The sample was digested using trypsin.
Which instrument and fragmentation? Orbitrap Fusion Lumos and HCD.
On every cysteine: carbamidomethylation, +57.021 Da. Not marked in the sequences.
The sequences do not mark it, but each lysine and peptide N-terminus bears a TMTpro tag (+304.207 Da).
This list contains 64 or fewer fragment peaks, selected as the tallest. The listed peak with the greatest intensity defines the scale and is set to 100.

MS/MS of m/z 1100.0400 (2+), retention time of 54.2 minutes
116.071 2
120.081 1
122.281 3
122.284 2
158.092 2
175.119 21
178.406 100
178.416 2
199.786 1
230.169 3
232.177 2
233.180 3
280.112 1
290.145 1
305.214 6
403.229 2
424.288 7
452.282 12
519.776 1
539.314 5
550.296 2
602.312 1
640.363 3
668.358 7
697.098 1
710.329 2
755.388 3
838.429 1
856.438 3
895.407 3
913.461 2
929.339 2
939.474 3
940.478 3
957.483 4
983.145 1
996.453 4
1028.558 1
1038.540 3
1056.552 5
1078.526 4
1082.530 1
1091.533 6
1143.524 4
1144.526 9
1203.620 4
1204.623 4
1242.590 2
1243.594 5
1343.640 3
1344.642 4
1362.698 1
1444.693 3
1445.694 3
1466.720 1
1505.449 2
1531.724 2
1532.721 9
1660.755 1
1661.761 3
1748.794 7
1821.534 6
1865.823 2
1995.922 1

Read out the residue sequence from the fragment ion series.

Neutral mass 2198.065 Da (precursor m/z 1100.0400, 2+).

y ions, from the C-terminus, starting at water plus a proton (19.018):
y1 175.119: +156.101 = R
y2 290.145: +115.026 = D
y3 403.229: +113.084 = L/I
y4 550.296: +147.067 = F
y5 710.329: +160.033 = C(+57.02)
y7 895.407: +185.078 = a gap (could be A + N, or G + Q, in either order)
y8 996.453: +101.046 = T
y9 1143.524: +147.071 = F
y10 1242.590: +99.066 = V
y11 1343.640: +101.050 = T
y12 1444.693: +101.053 = T
y13 1531.724: +87.031 = S
y14 1660.755: +129.031 = E
MH+ minus the last y ion: 538.32 = a gap (could be A + Y, or F + S, or H + P, after taking off the terminal +304.21, in either order)

b series (read from the N-terminus; start 1.007, a proton):
b1 452.282: +451.275 = F with the terminal +304.21
b2 539.314: +87.032 = S
b3 668.358: +129.044 = E
b4 755.388: +87.030 = S
b5 856.438: +101.050 = T
b6 957.483: +101.045 = T
b7 1056.552: +99.069 = V
b8 1203.620: +147.068 = F

The steps fix FSESTTVFT{185.078}CFLDR, where a mass stands for residues that they leave open. L stands for leucine or isoleucine, which have the same mass.

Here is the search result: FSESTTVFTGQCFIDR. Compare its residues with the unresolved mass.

The gap of 185.078 is GQ, calculated 185.080.
Total: 2198.064 Da calculated, 2198.065 Da from the precursor.

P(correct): 99%
Labelled peaks: y1 (175.119), b1 (452.282), b3 (668.358), a1 (424.288), whole tag (305.214), parent-NH3++ (1091.533), b2 (539.314), b7 (1056.552), b8 iso1 (1204.623), y9 (1143.524), b6 (957.483), y8 (996.453), b8 (1203.620), b4 (755.388), y12 iso1 (1445.694), b5 (856.438), y7 (895.407), a3 (640.363), b6-H2O iso1 (940.478), b6-H2O (939.474), b7-H2O (1038.540), y12 (1444.693), y11 (1343.640), y10 (1242.590), y4 (550.296), y3 (403.229), y1-NH3 (158.092), y5 (710.329), y13 (1531.724), y14 (1660.755), a7 (1028.558), b5-H2O (838.429), Imm-F (120.081), y2 (290.145)